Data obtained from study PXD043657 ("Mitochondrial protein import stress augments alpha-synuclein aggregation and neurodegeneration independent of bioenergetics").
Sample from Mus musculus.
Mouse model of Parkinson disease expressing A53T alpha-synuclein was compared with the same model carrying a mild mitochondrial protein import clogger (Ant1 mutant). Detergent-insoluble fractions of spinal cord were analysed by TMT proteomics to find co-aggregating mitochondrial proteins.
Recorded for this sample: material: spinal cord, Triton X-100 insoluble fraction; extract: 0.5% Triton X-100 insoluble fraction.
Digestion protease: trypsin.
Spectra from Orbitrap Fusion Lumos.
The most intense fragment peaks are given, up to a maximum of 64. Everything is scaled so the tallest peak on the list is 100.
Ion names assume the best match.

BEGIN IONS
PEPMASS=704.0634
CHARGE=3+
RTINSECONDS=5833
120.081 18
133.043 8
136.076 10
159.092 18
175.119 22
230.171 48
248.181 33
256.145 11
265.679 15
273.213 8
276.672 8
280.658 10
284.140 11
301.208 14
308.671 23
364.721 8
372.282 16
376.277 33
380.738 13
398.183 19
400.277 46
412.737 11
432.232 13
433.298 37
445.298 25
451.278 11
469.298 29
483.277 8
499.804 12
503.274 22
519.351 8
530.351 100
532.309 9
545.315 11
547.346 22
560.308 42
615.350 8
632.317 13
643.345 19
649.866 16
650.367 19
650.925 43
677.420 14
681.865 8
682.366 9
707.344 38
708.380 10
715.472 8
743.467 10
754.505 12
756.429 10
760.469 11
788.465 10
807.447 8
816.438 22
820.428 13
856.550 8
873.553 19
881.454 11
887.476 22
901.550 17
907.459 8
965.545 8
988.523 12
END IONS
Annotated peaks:
120.081: Imm-F
136.076: Imm-Y
159.092: Imm-W
230.171: whole tag
265.679: y3^2+
376.277: y1
398.183: int(PWN)
433.298: y2
483.277: b6^2+
530.351: y3
677.420: y4
681.865: b9^2+
682.366: b9^2+ isotope
708.380: b10-H2O^2+
788.465: b5-CH4SO
901.550: b6-CH4SO
965.545: b6
Interpretation: [+229.1629]-RM[+15.9949]YGVLPWNAFPGK[+229.1629] [70%]
Measured neutral mass: 2109.168 Da